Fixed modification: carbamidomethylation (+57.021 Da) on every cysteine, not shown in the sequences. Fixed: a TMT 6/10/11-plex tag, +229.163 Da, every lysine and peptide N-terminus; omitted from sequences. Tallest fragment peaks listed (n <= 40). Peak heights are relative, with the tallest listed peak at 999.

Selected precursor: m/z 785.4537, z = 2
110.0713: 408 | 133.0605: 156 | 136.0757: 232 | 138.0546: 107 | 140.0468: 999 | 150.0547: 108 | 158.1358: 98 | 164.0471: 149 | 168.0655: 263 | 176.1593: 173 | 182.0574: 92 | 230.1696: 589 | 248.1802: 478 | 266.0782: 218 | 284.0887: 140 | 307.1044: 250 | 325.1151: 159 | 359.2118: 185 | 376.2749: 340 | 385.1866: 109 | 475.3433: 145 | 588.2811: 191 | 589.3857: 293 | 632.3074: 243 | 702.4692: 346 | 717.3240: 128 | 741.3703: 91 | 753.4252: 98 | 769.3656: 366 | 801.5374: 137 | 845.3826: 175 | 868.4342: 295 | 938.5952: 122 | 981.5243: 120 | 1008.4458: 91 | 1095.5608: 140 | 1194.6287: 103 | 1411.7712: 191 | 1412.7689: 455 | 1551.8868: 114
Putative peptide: ESGEHVINVK
Conf.: 99%
PTMs: only the fixed ones; Molecular formula: C63[13C]8H118N16[15N]2O21; Calculated monoisotopic mass: 1568.8928 Da; Share of listed intensity explained: 44%; Cleavages seen: 7 of 9; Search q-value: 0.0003; Protein's organism: Nematostella vectensis; Order taken from the database: S2-E4
Annotation: cleaved tag = 230.1696; Imm-H = 110.0713; b5 = 769.3656; y4 = 702.4692; y1 = 376.2749; b6 = 868.4342; y3 = 589.3857; b4 = 632.3074; b1 = 359.2118; y2 = 475.3433; b8 = 1095.5608; y5 = 801.5374; y6 = 938.5952; b7 = 981.5243; b5^2 = 385.1866; b9 = 1194.6287; a5 = 741.3703

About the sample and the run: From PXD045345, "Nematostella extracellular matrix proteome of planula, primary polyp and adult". The analysed material came from Nematostella vectensis. The sample: material: decellularized mesoglea (extracellular matrix). Protease for the digest: trypsin. Spectra were acquired on Q Exactive.